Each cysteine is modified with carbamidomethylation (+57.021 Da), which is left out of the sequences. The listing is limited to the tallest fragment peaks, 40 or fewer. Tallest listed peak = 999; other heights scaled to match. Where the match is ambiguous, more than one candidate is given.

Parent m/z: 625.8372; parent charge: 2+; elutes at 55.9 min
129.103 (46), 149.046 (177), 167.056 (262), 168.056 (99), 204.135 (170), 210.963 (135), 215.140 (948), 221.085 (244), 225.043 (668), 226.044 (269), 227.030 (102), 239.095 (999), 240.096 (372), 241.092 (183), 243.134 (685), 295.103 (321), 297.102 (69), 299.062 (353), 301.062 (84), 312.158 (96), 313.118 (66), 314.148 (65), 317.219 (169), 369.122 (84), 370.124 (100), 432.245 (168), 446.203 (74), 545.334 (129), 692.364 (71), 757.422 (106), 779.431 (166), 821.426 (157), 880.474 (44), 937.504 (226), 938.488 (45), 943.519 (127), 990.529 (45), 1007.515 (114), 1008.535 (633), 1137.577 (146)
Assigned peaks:
y2 +GK: 204.135
y3 +I: 317.219
y4 +D: 432.245
y5 +L: 545.334
y7 +SF: 779.431
y8 +T: 880.474
y9 +G: 937.504
y10 +A: 1008.535
y11 +E: 1137.577
b2 +IE: 243.134
y1-18: 129.103
y10-18: 990.529
a2: 215.140
Best match: IEAGTSFLDIGK 99%
Molecular formula: C56H91N13O19
Calculated monoisotopic mass: 1249.6554 Da
Error: +3.5 ppm
Explained intensity: 40%
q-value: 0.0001
From protein: Parvulin-like PPIase (BruAb1_1145, Q57D00)
Neutral mass: 1249.660 Da

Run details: The analysed material came from Brucella abortus. Enzyme: trypsin. Data were collected on Q Exactive.